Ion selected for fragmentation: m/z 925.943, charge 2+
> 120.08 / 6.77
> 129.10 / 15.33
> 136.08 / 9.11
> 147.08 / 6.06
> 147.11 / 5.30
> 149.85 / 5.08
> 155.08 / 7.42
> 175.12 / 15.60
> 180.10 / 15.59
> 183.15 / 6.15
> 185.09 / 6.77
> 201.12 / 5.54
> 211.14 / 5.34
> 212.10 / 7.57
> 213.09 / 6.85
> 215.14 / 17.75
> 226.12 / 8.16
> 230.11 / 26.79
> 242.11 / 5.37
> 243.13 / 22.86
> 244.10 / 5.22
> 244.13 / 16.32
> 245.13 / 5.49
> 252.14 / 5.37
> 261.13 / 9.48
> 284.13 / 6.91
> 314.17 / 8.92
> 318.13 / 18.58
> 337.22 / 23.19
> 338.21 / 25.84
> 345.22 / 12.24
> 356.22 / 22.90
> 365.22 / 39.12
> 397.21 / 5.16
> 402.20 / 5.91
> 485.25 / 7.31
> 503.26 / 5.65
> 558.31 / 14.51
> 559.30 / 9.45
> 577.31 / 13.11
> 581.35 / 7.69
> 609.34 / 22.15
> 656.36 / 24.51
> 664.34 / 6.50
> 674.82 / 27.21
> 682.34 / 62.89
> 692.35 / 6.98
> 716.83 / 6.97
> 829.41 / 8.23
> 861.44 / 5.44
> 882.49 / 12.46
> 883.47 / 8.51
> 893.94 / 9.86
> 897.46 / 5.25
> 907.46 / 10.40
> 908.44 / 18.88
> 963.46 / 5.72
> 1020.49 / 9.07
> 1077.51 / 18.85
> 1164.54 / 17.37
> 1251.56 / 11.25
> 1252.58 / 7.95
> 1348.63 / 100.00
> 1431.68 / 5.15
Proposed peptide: ELLM(+15.99)PSSGGGGGGAGFDVAR, probability 0.99
Molecular formula: C77H123N23O28S | Explained intensity: 39% | Backbone bonds with an ion: 11 of 19 | Protein match: GTP-binding protein rbg1 (RBG1, A0ABP0E0X3) | Protein positions: 44-63 | Measured neutral mass: 1849.871 Da | Stretches of unproven order: E1-L2, G10-A14, G15-D17, V18-A19
Fragment assignments:
m/z 175.12: y_1
m/z 345.22: y_3
m/z 664.34: y_6
m/z 963.46: y_11
m/z 1020.49: y_12
m/z 1077.51: y_13
m/z 1164.54: y_14
m/z 1251.56: y_15
m/z 1348.63: y_16
m/z 674.82: y_16^2+
m/z 243.13: b_2
m/z 356.22: b_3
m/z 503.26: b_4
m/z 338.21: b_3-H2O
m/z 485.25: b_4-H2O
m/z 215.14: a_2
m/z 893.94: prec-CH4SO^2+
m/z 120.08: immonium F

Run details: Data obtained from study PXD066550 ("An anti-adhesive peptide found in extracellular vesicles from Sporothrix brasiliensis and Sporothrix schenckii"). Sample from Sporothrix sp. Extracellular vesicles were isolated from two sporotrichosis agents, Sporothrix brasiliensis and Sporothrix schenckii, grown on solid medium, and their protein cargo was characterised by label-free proteomics to find shared and species-specific components. Three biological replicates per species were run, mostly in technical duplicate. The enzyme used for digestion was trypsin. Mass spectrometer Orbitrap Exploris 480, fragmentation HCD.